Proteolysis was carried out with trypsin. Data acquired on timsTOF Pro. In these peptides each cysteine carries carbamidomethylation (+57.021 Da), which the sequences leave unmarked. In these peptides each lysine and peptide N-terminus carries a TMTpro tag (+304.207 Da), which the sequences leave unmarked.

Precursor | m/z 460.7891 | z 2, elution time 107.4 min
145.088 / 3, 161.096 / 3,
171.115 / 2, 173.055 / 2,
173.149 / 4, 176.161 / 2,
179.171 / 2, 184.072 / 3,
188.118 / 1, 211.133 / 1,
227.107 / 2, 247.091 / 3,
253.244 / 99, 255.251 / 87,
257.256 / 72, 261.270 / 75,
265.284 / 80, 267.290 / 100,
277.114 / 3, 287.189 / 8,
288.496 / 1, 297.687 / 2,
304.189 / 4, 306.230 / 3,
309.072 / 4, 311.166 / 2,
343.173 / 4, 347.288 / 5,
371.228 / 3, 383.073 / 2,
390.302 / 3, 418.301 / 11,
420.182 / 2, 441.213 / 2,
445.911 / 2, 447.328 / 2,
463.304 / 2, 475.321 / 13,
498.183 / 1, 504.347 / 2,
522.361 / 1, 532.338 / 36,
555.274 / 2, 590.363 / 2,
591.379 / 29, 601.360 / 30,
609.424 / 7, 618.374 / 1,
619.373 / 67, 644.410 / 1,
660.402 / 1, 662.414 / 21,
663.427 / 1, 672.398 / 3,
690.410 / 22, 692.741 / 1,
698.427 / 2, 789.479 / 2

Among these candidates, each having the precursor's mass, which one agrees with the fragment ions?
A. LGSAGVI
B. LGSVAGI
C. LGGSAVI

C = LGGSAVI.

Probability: 95%
Labelled peaks:
371.228  y4-18
390.302  a1
418.301  b1
447.328  a2
475.321  b2
504.347  a3
532.338  b3
591.379  a4
601.360  b4-18
619.373  b4
662.414  a5
672.398  b5-18
690.410  b5
789.479  b6